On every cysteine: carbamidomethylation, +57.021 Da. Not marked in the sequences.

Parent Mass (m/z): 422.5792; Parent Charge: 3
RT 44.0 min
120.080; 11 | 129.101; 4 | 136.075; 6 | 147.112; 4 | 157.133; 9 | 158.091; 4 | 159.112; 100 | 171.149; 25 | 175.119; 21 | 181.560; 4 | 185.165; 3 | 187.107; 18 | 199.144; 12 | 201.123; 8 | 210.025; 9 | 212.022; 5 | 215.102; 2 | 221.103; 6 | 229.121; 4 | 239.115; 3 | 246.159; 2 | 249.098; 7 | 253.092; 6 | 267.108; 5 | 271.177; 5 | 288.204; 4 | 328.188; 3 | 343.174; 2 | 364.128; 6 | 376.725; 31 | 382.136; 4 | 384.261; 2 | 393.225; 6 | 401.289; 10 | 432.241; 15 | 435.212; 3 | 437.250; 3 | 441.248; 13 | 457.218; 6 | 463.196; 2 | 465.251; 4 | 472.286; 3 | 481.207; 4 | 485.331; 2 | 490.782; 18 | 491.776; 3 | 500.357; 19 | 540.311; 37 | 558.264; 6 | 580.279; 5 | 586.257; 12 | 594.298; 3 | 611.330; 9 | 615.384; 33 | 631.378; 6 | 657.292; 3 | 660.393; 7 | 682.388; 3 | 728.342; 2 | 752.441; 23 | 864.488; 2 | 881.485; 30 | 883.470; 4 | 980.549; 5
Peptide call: SVVVEHDVLLR
Assignment confidence: very high, 99%
Theoretical neutral mass: 1264.7139 Da; Precursor mass error: +1.4 ppm; Bonds covered: 9 of 10; Taxon: Homo sapiens; Order not shown by the fragments: S1-V2
Explained peaks: y(1) +R (175.119); y(2) +L (288.204); y(3) +L (401.289); y(4) +V (500.357); y(5) +D (615.384); y(6) +H (752.441); y(6)(2+) (376.725); y(7) +E (881.485); y(7)(2+) (441.248); y(8) +V (980.549); y(8)(2+) (490.782); y(9)(2+) +V (540.311); b(2) +SV (187.107); y(1)-NH3 (158.091); y(2)-NH3 (271.177); y(3)-NH3 (384.261); y(7)-H2O(2+) (432.241); a(2) (159.112); internal VV-CO (171.149); internal VV (199.144); internal VE-CO (201.123); internal DV (215.102); internal VE (229.121); internal EH-CO (239.115); internal EH-H2O (249.098); internal HD (253.092); internal EH (267.108); internal VVE (328.188); internal EHD-H2O (364.128); internal EHD (382.136); internal VEHD (481.207)

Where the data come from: Species: Homo sapiens. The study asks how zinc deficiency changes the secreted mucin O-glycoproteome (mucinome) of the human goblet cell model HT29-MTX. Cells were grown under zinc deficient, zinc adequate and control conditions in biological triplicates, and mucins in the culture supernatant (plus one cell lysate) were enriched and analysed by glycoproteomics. The digesting enzyme was trypsin. The fragmentation method was HCD, and the measurements were made on Orbitrap Eclipse.